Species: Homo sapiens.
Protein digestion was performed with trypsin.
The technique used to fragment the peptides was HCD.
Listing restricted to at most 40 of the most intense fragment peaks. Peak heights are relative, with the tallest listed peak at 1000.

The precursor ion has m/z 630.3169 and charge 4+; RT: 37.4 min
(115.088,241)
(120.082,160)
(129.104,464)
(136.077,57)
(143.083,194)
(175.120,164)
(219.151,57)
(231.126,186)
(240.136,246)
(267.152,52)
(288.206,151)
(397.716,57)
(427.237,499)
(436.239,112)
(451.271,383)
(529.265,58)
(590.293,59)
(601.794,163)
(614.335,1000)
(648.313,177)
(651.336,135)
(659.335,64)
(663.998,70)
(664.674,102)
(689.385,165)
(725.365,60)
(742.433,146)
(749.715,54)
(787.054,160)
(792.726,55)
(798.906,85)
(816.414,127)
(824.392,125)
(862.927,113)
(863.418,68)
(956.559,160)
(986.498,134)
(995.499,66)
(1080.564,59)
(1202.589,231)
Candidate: AAEEKHKEFFVSEDEKYYLR
Reliability: 99%
Theoretical neutral mass: 2517.2176 Da; Precursor mass error: +8.3 ppm; Matched intensity: 70%; Backbone bonds with an ion: 14 of 19; From protein: tRNA wybutosine-synthesizing protein 5 (TYW5, A2RUC4); Species: Homo sapiens; Neutral mass: 2517.238 Da; Stretches of unproven order: E4-K5, H6-K7, E8-F10, S12-E13
Assignments:
(115.088,241) = a2
(120.082,160) = Imm-F
(129.104,464) = n/a
(136.077,57) = Imm-Y
(143.083,194) = b2
(175.120,164) = y1
(219.151,57) = n/a
(231.126,186) = n/a
(240.136,246) = n/a
(267.152,52) = n/a
(288.206,151) = y2
(397.716,57) = b7++
(427.237,499) = y6-H2O++
(436.239,112) = y6++
(451.271,383) = y3
(529.265,58) = b5
(590.293,59) = n/a
(601.794,163) = y9++
(614.335,1000) = y4
(648.313,177) = b6-H2O
(651.336,135) = y10++
(659.335,64) = n/a
(663.998,70) = y15+++
(664.674,102) = n/a
(689.385,165) = n/a
(725.365,60) = n/a
(742.433,146) = y5
(749.715,54) = y17+++
(787.054,160) = n/a
(792.726,55) = y18+++
(798.906,85) = n/a
(816.414,127) = y19+++
(824.392,125) = b14++
(862.927,113) = y13++
(863.418,68) = n/a
(956.559,160) = n/a
(986.498,134) = y7
(995.499,66) = y15++
(1080.564,59) = n/a
(1202.589,231) = y9